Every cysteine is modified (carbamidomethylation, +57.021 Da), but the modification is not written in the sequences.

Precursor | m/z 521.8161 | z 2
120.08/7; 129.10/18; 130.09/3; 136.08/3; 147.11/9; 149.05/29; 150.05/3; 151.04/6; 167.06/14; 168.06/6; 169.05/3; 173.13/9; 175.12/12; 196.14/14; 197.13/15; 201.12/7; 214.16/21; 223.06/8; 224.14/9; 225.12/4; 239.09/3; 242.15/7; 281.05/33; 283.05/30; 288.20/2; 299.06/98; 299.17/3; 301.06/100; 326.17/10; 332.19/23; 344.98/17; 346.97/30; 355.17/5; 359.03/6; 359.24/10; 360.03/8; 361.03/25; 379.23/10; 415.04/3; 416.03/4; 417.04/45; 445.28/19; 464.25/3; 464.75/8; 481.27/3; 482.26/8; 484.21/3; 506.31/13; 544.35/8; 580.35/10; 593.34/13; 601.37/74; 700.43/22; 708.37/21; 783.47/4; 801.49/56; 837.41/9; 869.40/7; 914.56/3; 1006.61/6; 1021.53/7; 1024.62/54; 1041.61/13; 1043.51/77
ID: QLTVGVIGQK
Posterior probability: 99%
Other candidates: none close
Modified residues: none
Theoretical neutral mass: 1041.6182 Da
Precursor mass error: -0.6 ppm
Intensity explained: 28%
Bond coverage: 8 of 9
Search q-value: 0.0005
Observed mass: 1041.618 Da
Order taken from the database: G8-Q9
Marked peaks: y1-H2O (129.10); y1-NH3 (130.09); y1 (147.11); a2 (214.16); b2-H2O (224.14); b2-NH3 (225.12); b2 (242.15); internal IGQ (299.17); b3-NH3 (326.17); y3 (332.19); y4 (445.28); b5-H2O (481.27); b5-NH3 (482.26); y5 (544.35); b6-H2O (580.35); y6 (601.37); y7 (700.43); y8-H2O (783.47); y8 (801.49); y9 (914.56)

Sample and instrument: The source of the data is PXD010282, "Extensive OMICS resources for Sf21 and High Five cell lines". Species listed for the study: Spodoptera frugiperda and Trichoplusia ni. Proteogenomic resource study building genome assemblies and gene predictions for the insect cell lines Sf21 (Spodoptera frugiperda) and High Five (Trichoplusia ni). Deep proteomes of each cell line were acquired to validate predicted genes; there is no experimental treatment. Sample details: strain: High Five; material: cells; extract: tryptic peptides, high pH reversed-phase prefractionated; method: MaxQuant Andromeda peak list, HCD FTMS. The enzyme used for digestion was trypsin. Fragments with a clear isotope pattern were recalculated as singly charged ions.